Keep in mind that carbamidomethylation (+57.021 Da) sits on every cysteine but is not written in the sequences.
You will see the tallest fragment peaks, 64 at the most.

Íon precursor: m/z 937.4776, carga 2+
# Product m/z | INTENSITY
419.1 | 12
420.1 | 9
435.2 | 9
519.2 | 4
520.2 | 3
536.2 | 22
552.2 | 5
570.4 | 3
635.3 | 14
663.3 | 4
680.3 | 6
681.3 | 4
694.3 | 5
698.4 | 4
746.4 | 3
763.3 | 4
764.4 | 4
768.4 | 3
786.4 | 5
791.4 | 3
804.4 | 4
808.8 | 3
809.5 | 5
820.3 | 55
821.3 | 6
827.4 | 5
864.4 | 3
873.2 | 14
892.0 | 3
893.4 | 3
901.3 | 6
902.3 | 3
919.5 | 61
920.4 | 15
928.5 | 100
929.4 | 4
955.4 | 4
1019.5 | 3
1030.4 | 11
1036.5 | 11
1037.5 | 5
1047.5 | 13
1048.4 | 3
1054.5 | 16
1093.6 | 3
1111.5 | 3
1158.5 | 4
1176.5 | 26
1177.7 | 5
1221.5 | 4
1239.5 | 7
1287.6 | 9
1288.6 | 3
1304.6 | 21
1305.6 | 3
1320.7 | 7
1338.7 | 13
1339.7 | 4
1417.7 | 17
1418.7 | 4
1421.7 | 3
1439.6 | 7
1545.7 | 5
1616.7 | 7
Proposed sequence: EKAQLQEQVGQVTCQK
Assignment confidence: almost certain, 99%
Next best: nothing close
Calculated mass: 1872.9364 Da
Intensity explained: 86%
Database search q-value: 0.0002
Neutral mass: 1872.941 Da
Stretches of unproven order: C14-K16
Labelled peaks:
| m/z | ion |
|---|---|
| 435.2 | y3 |
| 536.2 | y4 |
| 552.2 | b5-18 |
| 570.4 | b5 |
| 635.3 | y5 |
| 680.3 | b6-18 |
| 698.4 | b6 |
| 746.4 | y6-17 |
| 763.3 | y6 |
| 809.5 | b7-18 |
| 820.3 | y7 |
| 821.3 | y7 13C |
| 827.4 | b7 |
| 873.2 | y15^2+ |
| 901.3 | y8-18 |
| 919.5 | y8 |
| 920.4 | y8 13C |
| 928.5 | precursor-18^2+ |
| 955.4 | b8 |
| 1030.4 | y9-17 |
| 1036.5 | b9-18 |
| 1047.5 | y9 |
| 1048.4 | y9 13C |
| 1054.5 | b9 |
| 1093.6 | b10-18 |
| 1111.5 | b10 |
| 1158.5 | y10-18 |
| 1176.5 | y10 |
| 1177.7 | y10 13C |
| 1221.5 | b11-18 |
| 1239.5 | b11 |
| 1287.6 | y11-17 |
| 1288.6 | y11-17 13C |
| 1304.6 | y11 |
| 1305.6 | y11 13C |
| 1320.7 | b12-18 |
| 1338.7 | b12 |
| 1339.7 | b12 13C |
| 1417.7 | y12 |
| 1418.7 | y12 13C |
| 1421.7 | b13-18 |
| 1439.6 | b13 |
| 1545.7 | y13 |
| 1616.7 | y14 |

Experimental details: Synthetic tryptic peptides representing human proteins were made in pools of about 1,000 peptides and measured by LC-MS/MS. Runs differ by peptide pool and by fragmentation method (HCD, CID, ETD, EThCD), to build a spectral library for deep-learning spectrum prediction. The instrument was Orbitrap Fusion ETD, and the fragmentation method was CID. Low-resolution MS/MS; allow 0.5 m/z on fragment masses. Material: synthetic peptides.